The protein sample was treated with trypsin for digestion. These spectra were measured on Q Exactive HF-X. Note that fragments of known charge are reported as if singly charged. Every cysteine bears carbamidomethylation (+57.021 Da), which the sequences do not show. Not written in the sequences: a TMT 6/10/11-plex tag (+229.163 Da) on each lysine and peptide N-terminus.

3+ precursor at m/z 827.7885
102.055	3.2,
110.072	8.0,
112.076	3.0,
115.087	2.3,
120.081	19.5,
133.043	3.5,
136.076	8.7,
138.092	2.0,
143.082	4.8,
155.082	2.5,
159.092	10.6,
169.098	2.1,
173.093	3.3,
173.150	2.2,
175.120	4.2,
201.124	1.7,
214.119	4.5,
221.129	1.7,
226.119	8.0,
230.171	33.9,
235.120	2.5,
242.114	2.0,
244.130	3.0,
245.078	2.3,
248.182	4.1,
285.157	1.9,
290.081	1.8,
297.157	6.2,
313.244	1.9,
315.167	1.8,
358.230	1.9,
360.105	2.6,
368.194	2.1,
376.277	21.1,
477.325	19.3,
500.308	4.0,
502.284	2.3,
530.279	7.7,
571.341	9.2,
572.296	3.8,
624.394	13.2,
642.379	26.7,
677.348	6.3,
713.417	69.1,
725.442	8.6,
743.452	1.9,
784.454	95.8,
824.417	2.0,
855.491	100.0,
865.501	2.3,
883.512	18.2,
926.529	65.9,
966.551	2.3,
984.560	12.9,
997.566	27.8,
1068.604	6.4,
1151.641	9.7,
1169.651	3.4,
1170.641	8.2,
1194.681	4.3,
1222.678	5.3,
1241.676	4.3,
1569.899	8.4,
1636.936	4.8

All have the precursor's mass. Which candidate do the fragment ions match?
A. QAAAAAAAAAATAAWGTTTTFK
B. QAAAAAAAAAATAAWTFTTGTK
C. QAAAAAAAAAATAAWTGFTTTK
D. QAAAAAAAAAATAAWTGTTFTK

Candidate D: QAAAAAAAAAATAAWTGTTFTK.

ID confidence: 0.99
Interpreted peaks: 115.087 is AA-CO internal, 120.081 is immonium F, 143.082 is AA internal, 155.082 is AT-H2O internal, 159.092 is immonium W, 173.093 is AT internal, 214.119 is AAA internal, 226.119 is AAT-H2O internal, 230.171 is tag ion, 244.130 is AAT internal, 285.157 is AAAA internal, 315.167 is AAAT internal, 358.230 is b1, 376.277 is y1, 477.325 is y2, 500.308 is b3, 571.341 is b4, 624.394 is y3, 642.379 is b5, 713.417 is b6, 725.442 is y4, 784.454 is b7, 855.491 is b8, 865.501 is y6-H2O, 883.512 is y6, 926.529 is b9, 966.551 is y7-H2O, 984.560 is y7, 997.566 is b10, 1068.604 is b11, 1151.641 is b12-H2O, 1169.651 is b12, 1170.641 is y8, 1222.678 is b13-H2O, 1241.676 is y9